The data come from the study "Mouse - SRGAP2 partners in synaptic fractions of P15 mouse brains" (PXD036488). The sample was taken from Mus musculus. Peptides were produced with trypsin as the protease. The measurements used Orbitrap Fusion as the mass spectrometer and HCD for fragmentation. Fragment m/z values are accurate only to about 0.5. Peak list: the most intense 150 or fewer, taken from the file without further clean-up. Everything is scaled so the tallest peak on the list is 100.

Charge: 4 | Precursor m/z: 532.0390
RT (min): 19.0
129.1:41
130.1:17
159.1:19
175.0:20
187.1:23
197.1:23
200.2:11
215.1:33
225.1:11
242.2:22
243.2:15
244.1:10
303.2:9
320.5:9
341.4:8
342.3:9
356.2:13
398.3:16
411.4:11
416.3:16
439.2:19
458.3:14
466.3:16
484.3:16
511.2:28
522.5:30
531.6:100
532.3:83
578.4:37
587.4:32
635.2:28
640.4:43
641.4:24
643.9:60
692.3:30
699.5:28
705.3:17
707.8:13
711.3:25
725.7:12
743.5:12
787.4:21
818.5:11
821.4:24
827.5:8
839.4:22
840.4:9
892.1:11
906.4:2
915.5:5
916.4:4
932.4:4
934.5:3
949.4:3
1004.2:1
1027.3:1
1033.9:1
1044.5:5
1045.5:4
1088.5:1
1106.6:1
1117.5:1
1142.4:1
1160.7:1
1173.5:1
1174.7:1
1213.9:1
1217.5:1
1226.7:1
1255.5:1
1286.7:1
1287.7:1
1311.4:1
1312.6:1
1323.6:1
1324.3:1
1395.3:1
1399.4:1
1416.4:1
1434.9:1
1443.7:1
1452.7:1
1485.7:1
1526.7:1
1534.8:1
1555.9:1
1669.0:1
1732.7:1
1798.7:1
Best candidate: LRQLEAQLEEKNQELQR
Est. probability: 99%
Matched intensity: 45%
Bond coverage: 13 of 16
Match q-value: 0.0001
Observed mass: 2124.127 Da
Order not fixed by the main ion series: L1-Q3, Q13-E14
Ions assigned: [(175.0, "y1"), (303.2, "y2"), (416.3, "y3"), (787.4, "y6"), (915.5, "y7"), (458.3, "y7^2"), (1044.5, "y8"), (522.5, "y8^2"), (1173.5, "y9"), (587.4, "y9^2"), (1286.7, "y10"), (643.9, "y10^2"), (707.8, "y11^2"), (1485.7, "y12"), (743.5, "y12^2"), (398.3, "b3"), (511.2, "b4"), (640.4, "b5"), (320.5, "b5^2"), (711.3, "b6"), (356.2, "b6^2"), (839.4, "b7"), (1452.7, "b12"), (578.4, "y9-H2O^2"), (466.3, "y11-H2O^3"), (821.4, "b7-H2O"), (411.4, "b7-H2O^2"), (934.5, "b8-H2O"), (242.2, "a2"), (840.4, "b7 iso1"), (1045.5, "y8 iso1"), (1174.7, "y9 iso1")]